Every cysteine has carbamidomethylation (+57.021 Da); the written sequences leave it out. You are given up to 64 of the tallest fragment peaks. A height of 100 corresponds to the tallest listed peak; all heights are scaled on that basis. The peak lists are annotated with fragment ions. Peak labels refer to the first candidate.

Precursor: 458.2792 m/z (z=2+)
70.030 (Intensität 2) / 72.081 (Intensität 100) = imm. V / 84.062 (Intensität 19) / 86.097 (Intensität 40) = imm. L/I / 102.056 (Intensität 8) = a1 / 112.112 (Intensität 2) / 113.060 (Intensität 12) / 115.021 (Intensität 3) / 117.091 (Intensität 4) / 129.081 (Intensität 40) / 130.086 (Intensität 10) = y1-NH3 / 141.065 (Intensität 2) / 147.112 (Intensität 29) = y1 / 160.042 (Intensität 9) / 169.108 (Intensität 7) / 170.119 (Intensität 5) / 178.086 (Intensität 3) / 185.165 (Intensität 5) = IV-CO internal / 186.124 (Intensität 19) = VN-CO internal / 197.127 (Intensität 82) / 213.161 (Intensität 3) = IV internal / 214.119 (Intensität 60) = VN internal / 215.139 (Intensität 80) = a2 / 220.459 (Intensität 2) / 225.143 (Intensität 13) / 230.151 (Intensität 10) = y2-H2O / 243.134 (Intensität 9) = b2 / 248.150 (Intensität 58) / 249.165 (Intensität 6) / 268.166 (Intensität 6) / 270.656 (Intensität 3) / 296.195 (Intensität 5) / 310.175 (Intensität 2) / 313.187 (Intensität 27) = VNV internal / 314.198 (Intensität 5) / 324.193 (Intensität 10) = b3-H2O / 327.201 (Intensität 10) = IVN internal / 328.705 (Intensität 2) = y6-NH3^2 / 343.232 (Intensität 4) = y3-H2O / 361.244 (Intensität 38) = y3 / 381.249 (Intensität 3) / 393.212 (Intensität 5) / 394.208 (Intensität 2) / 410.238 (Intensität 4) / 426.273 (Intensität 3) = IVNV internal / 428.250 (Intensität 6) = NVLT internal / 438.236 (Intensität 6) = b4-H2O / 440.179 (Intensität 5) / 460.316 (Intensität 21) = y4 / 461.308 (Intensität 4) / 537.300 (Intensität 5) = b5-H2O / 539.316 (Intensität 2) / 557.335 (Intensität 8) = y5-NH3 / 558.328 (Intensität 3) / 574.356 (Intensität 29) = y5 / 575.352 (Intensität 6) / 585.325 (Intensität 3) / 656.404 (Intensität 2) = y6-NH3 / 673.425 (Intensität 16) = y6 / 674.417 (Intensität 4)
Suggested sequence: EIVNVLTK
Confidence in the match: very high, 98%
Runners-up: nothing close
Matched intensity: 63%
Bonds covered: 5 of 7
Species: Streptococcus pneumoniae
Neutral mass: 914.544 Da
Residues whose order the peaks leave open: E1-I2, L6-T7

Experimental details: The sample under study is from Streptococcus pneumoniae TIGR4. Sample conditions: strain: TIGR4; material: purified 70S ribosome; extract: in-gel trypsin digest, three gel slices. Digestion was done with trypsin. Which instrument? Q Exactive HF.